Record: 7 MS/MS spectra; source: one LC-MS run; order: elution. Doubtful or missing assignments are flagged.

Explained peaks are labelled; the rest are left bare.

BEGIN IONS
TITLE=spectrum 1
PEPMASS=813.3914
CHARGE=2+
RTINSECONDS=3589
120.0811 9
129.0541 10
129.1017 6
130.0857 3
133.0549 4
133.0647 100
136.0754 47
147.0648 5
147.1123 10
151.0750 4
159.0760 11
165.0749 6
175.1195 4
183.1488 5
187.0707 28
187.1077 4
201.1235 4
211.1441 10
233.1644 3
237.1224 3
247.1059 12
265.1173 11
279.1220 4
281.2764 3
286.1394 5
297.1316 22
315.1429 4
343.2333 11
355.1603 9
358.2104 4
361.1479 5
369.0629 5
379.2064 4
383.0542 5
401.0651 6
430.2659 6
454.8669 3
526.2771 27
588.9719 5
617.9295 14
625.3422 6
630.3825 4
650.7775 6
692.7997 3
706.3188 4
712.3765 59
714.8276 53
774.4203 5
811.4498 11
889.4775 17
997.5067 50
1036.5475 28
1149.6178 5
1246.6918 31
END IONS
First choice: no reliable match

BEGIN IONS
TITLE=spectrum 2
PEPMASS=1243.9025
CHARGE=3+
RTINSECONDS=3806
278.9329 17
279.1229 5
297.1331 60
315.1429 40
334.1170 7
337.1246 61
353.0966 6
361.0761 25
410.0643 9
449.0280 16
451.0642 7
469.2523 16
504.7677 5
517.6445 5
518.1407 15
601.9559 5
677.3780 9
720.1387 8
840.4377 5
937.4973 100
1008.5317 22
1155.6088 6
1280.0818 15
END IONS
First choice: unassigned

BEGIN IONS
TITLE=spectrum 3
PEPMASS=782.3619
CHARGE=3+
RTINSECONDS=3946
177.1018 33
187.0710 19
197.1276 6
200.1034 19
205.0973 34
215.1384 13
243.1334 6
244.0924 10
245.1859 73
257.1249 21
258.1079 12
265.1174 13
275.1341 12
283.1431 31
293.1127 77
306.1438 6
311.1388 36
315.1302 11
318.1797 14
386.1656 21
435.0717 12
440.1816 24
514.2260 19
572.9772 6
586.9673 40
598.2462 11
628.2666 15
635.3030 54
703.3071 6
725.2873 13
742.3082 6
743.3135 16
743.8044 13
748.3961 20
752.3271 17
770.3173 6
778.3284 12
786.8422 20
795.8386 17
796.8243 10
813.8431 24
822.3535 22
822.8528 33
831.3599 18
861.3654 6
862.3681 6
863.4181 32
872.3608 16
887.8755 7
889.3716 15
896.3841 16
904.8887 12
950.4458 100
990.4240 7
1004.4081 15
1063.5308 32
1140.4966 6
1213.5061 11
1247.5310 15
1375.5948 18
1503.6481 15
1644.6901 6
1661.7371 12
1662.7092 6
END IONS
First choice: none found

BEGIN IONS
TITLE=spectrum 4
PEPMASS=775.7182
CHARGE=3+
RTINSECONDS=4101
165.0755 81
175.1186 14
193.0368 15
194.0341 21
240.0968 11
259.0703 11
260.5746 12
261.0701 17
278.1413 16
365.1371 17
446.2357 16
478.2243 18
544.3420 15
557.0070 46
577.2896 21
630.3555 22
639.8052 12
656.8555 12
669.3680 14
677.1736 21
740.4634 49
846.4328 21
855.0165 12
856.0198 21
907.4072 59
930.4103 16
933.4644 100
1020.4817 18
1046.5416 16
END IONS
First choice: unidentified

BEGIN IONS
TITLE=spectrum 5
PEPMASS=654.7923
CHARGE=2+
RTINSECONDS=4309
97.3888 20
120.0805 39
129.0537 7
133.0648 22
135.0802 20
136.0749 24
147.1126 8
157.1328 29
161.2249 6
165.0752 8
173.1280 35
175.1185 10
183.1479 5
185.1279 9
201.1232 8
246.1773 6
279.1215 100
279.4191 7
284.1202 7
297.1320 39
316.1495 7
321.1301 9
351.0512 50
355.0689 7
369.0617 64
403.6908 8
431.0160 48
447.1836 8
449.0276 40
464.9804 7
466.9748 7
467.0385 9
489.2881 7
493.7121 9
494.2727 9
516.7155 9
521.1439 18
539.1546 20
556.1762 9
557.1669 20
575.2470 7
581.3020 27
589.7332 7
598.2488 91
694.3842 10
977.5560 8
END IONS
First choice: unidentified

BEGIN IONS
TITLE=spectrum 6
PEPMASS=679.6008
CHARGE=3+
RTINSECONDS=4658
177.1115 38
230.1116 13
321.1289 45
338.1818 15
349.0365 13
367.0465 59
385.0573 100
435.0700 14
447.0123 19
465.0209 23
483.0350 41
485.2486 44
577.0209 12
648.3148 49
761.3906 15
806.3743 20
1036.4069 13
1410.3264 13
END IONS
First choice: unknown

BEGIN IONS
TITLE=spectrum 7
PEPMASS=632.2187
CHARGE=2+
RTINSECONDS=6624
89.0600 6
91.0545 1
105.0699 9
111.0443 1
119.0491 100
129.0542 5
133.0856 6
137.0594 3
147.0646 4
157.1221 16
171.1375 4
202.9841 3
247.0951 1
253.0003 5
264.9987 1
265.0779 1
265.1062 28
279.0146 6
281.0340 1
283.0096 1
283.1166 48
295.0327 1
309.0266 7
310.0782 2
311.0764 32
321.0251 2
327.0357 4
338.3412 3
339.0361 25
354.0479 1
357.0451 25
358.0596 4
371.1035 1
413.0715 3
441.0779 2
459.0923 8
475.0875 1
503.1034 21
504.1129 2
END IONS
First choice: unknown

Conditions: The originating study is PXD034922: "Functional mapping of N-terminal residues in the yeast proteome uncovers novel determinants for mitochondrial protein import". Species: Saccharomyces cerevisiae. Recorded for this sample: strain: BY4741; material: cells; genotype: ARD1-protein A tagged; treatment: bait Ard1p (NatA); extract: IgG affinity purification of translating ribosomes (sel-TRAP). enzyme=trypsin. The peptide ions were fragmented by HCD; the mass spectrometer was Q Exactive.